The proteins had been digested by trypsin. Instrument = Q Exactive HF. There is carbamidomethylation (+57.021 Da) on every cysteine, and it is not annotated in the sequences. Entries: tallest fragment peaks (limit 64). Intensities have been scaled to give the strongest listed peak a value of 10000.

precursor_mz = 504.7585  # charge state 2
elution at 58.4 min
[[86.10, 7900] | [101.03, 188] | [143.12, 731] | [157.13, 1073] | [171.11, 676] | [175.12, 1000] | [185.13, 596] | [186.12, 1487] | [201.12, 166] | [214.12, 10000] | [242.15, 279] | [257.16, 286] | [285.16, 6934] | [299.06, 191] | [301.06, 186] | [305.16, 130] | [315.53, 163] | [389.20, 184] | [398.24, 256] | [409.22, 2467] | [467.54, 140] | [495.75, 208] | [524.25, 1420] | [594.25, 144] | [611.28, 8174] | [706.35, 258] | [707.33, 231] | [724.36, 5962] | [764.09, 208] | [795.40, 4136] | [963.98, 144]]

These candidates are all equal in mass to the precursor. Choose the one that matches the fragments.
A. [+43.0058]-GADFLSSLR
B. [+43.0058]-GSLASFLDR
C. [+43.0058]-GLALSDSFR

Candidate C.

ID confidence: fairly high
Annotated peaks:
175.12 y1
409.22 y3
524.25 y4
611.28 y5
724.36 y6
795.40 y7
101.03 b1
214.12 b2
285.16 b3
398.24 b4
305.16 y2-NH3
594.25 y5-NH3
706.35 y6-H2O
707.33 y6-NH3
389.20 y7-H2O^2
186.12 a2
257.16 a3
495.75 precursor-H2O^2
157.13 int LA-CO
185.13 int LA
201.12 int LS
86.10 imm(L/I)